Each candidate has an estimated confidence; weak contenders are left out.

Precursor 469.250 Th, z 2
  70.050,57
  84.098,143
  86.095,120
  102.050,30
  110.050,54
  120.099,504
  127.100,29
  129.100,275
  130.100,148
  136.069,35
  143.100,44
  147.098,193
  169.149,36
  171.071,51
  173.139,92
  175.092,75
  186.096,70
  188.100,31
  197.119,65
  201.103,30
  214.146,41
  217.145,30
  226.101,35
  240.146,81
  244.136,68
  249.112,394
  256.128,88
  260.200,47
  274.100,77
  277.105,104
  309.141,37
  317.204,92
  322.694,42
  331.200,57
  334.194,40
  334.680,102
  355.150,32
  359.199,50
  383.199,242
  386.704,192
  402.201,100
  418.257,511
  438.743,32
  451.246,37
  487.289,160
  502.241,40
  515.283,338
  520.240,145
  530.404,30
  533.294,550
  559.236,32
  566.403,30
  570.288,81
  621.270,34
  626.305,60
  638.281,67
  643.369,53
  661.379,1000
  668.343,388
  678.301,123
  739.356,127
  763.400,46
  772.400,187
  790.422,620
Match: FEKDTGIK
Confidence: highly likely, 90%
Modifications: none; Formula: C42H68N10O14; Intensity explained: 36%; Bond coverage: 5 of 7; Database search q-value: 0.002; Source protein: Maltose/maltodextrin-binding periplasmic protein (malE, P0AEX9); Location: 53-60; Species: Escherichia coli; Neutral mass: 936.485 Da; Residues the ladder does not order: T5-G6, I7-K8
Labelled peaks: 86.095 (L/I immonium), 260.200 (y2), 331.200 (y6++), 402.201 (internal KDTG), 515.283 (y5-H2O), 520.240 (b4), 533.294 (y5), 643.369 (y6-H2O), 661.379 (y6), 678.301 (b6), 790.422 (y7)

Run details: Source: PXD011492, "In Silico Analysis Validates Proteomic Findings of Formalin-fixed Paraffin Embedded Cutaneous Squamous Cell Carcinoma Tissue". Sample origin: Homo sapiens. Recorded for this sample: material: skin tissue, formalin-fixed paraffin-embedded, laser-capture microdissected; clinical group: normal skin. Protease for the digest: trypsin. Instrument used: LTQ Orbitrap.